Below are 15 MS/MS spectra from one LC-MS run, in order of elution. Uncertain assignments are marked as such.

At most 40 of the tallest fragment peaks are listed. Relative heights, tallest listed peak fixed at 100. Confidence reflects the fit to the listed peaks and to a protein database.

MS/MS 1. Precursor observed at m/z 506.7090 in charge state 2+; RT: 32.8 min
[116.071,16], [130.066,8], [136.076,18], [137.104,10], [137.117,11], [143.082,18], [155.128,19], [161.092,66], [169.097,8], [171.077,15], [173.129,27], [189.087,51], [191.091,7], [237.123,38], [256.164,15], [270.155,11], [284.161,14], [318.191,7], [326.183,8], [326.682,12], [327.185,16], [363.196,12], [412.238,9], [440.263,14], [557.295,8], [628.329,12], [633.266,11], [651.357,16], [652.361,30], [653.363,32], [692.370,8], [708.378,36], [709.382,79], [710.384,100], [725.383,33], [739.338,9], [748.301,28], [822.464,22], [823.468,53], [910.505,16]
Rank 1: TYDMMEGR(+10) (0.45)
Matched peaks: 136.08 (immonium Y), 237.12 (a2), 633.27 (y5), 748.30 (y6)

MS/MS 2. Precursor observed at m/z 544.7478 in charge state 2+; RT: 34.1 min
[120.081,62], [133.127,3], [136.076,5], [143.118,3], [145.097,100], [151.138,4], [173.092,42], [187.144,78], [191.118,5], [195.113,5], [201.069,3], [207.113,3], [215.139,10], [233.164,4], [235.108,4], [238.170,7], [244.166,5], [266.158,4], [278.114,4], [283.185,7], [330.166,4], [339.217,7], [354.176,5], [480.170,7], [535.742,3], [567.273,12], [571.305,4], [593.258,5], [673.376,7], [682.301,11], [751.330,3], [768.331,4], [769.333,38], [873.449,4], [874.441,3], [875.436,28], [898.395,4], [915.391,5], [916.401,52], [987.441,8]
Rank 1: TAFSDC[+125.0477]TSK[+4.0251] (0.90)
Matched peaks: 120.08 (immonium F), 133.13 (y1-H2O), 145.10 (a2), 151.14 (y1), 173.09 (b2), 207.11 (int FS-CO), 235.11 (int FS), 238.17 (y2), 339.22 (y3), 535.74 (precursor-H2O++), 567.27 (y4), 682.30 (y5), 751.33 (y6-H2O), 769.33 (y6), 898.40 (y7-H2O), 916.40 (y7), 987.44 (y8)

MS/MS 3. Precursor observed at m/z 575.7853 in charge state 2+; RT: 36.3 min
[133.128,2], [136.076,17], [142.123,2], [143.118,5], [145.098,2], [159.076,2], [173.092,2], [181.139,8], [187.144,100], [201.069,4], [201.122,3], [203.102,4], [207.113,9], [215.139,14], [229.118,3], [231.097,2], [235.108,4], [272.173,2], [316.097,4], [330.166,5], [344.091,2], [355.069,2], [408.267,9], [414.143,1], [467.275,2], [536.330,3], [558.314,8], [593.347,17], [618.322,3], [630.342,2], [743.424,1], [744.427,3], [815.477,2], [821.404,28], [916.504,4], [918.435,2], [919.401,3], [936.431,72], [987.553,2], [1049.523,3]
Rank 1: TLDC[+125.0477]GQGAVR[+6.0201] (0.90)
Matched peaks: 181.14 (y1), 187.14 (a2), 201.12 (int LD-CO), 215.14 (b2), 229.12 (int LD), 316.10 (int DC[+125.0477]-CO), 330.17 (b3), 344.09 (int DC[+125.0477]), 408.27 (y4), 414.14 (int C[+125.0477]GQ), 536.33 (y5), 593.35 (y6), 821.40 (y7), 919.40 (y8-NH3), 936.43 (y8), 1049.52 (y9)

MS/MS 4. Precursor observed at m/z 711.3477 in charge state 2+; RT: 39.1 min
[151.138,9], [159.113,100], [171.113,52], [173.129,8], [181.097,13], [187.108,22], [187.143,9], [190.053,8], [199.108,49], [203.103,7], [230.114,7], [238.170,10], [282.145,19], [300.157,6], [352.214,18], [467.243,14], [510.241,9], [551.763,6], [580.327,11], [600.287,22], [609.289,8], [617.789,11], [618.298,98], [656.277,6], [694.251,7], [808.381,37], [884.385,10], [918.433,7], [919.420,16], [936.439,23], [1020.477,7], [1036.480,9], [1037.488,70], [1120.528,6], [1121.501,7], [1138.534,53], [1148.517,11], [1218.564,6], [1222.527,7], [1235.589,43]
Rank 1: SVPTTQC[+125.0477]LDNSK[+4.0251] (0.90)
Matched peaks: 151.14 (y1), 159.11 (a2), 171.11 (int PT-CO), 181.10 (int PT-H2O), 187.11 (b2), 199.11 (int PT), 203.10 (int TT), 230.11 (int TQ), 238.17 (y2), 282.15 (int PTT-H2O), 300.16 (int PTT), 352.21 (y3), 467.24 (y4), 510.24 (y8-H2O++), 580.33 (y5), 609.29 (y10-H2O++), 618.30 (y10++), 808.38 (y6), 918.43 (y7-H2O), 919.42 (y7-NH3), 936.44 (y7), 1037.49 (y8), 1120.53 (y9-H2O), 1121.50 (y9-NH3), 1138.53 (y9), 1218.56 (y10-NH3), 1235.59 (y10)

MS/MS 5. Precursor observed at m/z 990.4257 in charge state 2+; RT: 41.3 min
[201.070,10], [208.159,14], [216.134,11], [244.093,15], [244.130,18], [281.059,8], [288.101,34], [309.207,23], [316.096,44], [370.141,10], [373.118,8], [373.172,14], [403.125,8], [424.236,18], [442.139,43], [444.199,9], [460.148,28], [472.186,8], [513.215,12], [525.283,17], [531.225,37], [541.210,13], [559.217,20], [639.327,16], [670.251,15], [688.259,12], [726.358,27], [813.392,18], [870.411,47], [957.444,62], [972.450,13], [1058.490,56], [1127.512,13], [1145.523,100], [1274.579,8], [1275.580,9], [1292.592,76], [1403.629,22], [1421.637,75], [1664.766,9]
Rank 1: SC[+125.0477]SGVEFSTSGSSNTDTGK[+4.0251] (0.90)
Matched peaks: 208.16 (y2), 244.13 (int SGV), 288.10 (a2), 309.21 (y3), 316.10 (b2), 373.12 (int C[+125.0477]SG), 373.17 (int SGVE), 403.13 (b3), 424.24 (y4), 442.14 (b4-H2O), 460.15 (b4), 472.19 (int C[+125.0477]SGV), 525.28 (y5), 531.23 (a5), 541.21 (b5-H2O), 559.22 (b5), 639.33 (y6), 670.25 (b6-H2O), 688.26 (b6), 726.36 (y7), 813.39 (y8), 870.41 (y9), 957.44 (y10), 1058.49 (y11), 1127.51 (y12-H2O), 1145.52 (y12), 1274.58 (y13-H2O), 1275.58 (y13-H2O M+1), 1292.59 (y13), 1403.63 (y14-H2O), 1421.64 (y14), 1664.77 (y17)

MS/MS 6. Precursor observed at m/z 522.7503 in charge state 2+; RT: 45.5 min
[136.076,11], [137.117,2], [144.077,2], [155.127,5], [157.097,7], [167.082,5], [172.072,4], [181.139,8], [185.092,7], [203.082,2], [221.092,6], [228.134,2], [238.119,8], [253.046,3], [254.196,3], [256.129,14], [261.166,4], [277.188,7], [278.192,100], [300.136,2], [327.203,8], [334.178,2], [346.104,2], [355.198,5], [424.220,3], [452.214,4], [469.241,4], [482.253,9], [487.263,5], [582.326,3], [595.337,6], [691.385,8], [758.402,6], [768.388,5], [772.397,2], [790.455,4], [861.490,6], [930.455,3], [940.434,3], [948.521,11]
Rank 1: NGDYLC[+125.0477]VK[+8.0142] (0.90)
Matched peaks: 136.08 (immonium Y), 137.12 (y1-H2O), 144.08 (a2), 155.13 (y1), 172.07 (b2), 254.20 (y2), 482.25 (y3), 595.34 (y4), 758.40 (y5), 930.46 (y7)

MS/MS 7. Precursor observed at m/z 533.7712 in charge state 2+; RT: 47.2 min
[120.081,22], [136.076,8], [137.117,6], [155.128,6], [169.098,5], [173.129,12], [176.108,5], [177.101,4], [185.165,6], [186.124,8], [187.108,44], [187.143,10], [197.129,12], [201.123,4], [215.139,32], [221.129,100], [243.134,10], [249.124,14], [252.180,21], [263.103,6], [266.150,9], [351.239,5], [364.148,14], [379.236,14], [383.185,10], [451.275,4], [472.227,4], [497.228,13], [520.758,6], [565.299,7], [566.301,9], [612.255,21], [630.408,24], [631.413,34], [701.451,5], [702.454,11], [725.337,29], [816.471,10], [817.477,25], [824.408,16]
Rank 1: ELVLDNC[+125.0477]K[+8.0142] (0.90)
Matched peaks: 137.12 (y1-H2O), 155.13 (y1), 215.14 (a2), 243.13 (b2), 383.19 (y2), 497.23 (y3), 612.26 (y4), 725.34 (y5), 824.41 (y6)

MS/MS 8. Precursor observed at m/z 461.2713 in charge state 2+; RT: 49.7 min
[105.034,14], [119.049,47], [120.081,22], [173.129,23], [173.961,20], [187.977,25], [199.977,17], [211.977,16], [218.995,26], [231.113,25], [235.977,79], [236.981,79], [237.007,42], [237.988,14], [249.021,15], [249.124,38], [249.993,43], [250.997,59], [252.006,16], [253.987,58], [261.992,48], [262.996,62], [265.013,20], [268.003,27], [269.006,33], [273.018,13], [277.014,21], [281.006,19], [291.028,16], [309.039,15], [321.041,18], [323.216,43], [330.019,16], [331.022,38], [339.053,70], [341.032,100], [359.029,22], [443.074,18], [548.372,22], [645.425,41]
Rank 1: EFPGLAGVK(+4) (0.35)
Matched peaks: 120.08 (immonium F), 249.12 (a2), 323.22 (y7++), 548.37 (y6), 645.43 (y7)

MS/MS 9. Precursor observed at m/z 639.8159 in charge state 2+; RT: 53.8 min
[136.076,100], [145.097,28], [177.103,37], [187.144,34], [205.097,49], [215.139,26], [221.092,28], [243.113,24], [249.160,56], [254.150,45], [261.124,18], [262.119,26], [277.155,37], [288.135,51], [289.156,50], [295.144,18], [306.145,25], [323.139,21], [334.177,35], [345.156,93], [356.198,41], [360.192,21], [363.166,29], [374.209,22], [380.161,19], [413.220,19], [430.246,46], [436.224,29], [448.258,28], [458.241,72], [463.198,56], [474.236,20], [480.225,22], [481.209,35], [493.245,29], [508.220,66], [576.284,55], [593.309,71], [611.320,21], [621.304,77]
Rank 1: TAFVNSC[+125.0477]YIK[+8.0142] (0.35); else GGGAGEQPPPPSAR with an M+1 precursor (0.15)
Matched peaks, taking the likeliest candidate: 136.08 (immonium Y), 145.10 (a2)

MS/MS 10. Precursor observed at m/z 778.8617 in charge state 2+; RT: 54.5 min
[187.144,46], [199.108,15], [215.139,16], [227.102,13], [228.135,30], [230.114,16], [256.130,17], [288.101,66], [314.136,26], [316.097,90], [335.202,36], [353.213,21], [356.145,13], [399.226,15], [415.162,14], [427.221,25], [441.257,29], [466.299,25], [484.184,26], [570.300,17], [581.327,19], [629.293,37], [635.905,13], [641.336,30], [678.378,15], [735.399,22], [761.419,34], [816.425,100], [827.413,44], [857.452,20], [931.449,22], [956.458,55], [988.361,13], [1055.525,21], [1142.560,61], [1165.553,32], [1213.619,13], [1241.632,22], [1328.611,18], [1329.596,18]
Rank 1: SC[+125.0477]VSVEWAEGGATK[+8.0142] (0.90)
Matched peaks: 230.11 (int GAT), 288.10 (a2), 316.10 (b2), 415.16 (b3), 441.26 (y5), 484.18 (b4-H2O), 570.30 (y6), 641.34 (y7), 827.41 (y8), 956.46 (y9), 1055.53 (y10), 1142.56 (y11), 1241.63 (y12)

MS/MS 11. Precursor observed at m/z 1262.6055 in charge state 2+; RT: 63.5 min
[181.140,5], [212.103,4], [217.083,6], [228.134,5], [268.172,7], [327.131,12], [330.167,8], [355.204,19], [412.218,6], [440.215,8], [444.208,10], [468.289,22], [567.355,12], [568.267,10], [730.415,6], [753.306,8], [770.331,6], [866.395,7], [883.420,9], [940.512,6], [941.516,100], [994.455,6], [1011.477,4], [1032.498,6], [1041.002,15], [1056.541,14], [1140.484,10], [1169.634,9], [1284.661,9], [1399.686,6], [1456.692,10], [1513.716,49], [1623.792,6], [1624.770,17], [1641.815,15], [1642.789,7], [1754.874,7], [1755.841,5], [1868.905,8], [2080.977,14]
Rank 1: TDLNPDNLQGGDDLDPNYVLSSR(+6) (0.99)
Matched peaks: 181.14 (y1), 212.10 (int NP), 217.08 (b2), 228.13 (int LN), 268.17 (y2), 327.13 (int NPD), 330.17 (b3), 355.20 (y3), 440.22 (int DLNP), 444.21 (b4), 468.29 (y4), 567.36 (y5), 730.42 (y6), 753.31 (b7-NH3), 770.33 (b7), 866.40 (b8-NH3), 883.42 (b8), 941.52 (y8), 994.46 (b9-NH3), 1011.48 (b9), 1032.50 (y19-NH3++), 1041.00 (y19++), 1056.54 (y9), 1169.63 (y10), 1284.66 (y11), 1399.69 (y12), 1456.69 (y13), 1513.72 (y14), 1623.79 (y15-H2O), 1624.77 (y15-NH3), 1754.87 (y16), 1868.91 (y17), 2080.98 (y19)

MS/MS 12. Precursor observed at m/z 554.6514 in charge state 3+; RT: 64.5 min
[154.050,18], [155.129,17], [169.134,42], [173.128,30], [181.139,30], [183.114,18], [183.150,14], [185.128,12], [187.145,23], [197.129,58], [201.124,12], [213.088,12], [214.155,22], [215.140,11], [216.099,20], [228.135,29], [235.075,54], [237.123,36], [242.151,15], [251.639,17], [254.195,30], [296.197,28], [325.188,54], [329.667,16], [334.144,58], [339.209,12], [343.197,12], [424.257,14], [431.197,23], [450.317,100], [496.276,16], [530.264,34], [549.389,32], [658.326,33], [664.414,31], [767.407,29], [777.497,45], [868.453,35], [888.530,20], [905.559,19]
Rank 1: SM(ox)VPVQVQLDVPVVK(+8) (0.99)
Matched peaks: 155.13 (y1), 169.13 (int VP-CO), 197.13 (int VP), 214.16 (int QL-CO), 228.14 (int VQ), 235.08 (b2), 242.15 (int QL), 254.20 (y2), 296.20 (int VPV), 325.19 (int PVQ), 334.14 (b3), 424.26 (int VPVQ), 431.20 (b4), 450.32 (y4), 530.26 (b5), 549.39 (y5), 658.33 (b6), 664.41 (y6), 777.50 (y7), 888.53 (y8-NH3), 905.56 (y8)

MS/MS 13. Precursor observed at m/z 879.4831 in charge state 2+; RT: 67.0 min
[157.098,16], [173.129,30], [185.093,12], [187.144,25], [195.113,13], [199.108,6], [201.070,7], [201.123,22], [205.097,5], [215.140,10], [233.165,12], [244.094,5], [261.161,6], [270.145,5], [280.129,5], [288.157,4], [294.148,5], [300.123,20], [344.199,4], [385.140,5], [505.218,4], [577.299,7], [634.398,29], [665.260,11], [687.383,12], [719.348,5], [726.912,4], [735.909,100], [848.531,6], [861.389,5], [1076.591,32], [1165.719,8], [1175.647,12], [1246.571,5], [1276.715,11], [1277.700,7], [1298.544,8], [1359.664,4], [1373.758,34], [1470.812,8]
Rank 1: TVSPPTVC[+125.0477]TIPTVVGR[+6.0201] (0.90)
Matched peaks: 157.10 (int VG), 173.13 (a2), 185.09 (int SP), 187.14 (int TI-CO), 195.11 (int PP), 199.11 (int PT), 201.12 (b2), 215.14 (int TI), 270.15 (b3-H2O), 288.16 (b3), 634.40 (y6), 687.38 (y12++), 726.91 (y13-H2O++), 735.91 (y13++), 848.53 (y8), 1076.59 (y9), 1175.65 (y10), 1276.72 (y11), 1373.76 (y12), 1470.81 (y13)

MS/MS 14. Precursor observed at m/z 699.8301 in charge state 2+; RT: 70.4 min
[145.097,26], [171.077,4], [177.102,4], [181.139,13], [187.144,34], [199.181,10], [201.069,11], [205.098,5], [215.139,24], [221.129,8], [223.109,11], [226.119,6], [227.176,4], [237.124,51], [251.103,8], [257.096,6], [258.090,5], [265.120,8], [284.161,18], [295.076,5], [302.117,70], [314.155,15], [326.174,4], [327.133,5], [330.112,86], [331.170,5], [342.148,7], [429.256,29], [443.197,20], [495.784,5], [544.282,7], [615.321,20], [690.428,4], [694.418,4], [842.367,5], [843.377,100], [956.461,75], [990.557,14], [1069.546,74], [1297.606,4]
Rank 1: TC[+125.0477]LIC[+125.0477]ADTFR[+6.0201] (0.90)
Matched peaks: 181.14 (y1), 199.18 (int LI-CO), 227.18 (int LI), 302.12 (a2), 314.16 (int C[+125.0477]L-CO), 330.11 (b2), 342.15 (int C[+125.0477]L), 429.26 (y3), 443.20 (b3), 544.28 (y4), 615.32 (y5), 843.38 (y6), 956.46 (y7), 1069.55 (y8), 1297.61 (y9)

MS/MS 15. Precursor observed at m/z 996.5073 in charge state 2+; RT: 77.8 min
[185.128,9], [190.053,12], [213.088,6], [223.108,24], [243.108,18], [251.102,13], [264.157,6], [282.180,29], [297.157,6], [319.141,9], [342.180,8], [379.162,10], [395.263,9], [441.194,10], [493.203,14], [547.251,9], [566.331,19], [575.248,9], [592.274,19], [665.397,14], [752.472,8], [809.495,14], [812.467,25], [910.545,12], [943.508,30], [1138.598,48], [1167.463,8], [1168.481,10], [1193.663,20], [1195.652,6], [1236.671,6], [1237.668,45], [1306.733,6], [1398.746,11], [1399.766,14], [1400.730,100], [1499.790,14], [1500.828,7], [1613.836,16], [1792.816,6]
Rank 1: SYQNVYVC[+125.0477]TGPLFLPR[+10.0083] (0.90)
Matched peaks: 185.13 (y1), 223.11 (a2), 243.11 (int QN), 251.10 (b2), 282.18 (y2), 342.18 (int QNV), 379.16 (b3), 395.26 (y3), 493.20 (b4), 575.25 (b5-NH3), 592.27 (b5), 752.47 (y6), 809.50 (y7), 910.55 (y8), 1138.60 (y9), 1237.67 (y10), 1400.73 (y11), 1499.79 (y12), 1613.84 (y13)

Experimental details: The sample analysed here came from Homo sapiens. Experimental condition: strain: HAP1; material: cells; dose: 5 µM; time: 4 hours; extract: diGly (ubiquitin remnant) peptide enrichment. Digestion enzyme: trypsin. Instrument: Q Exactive Plus (fragmentation by HCD).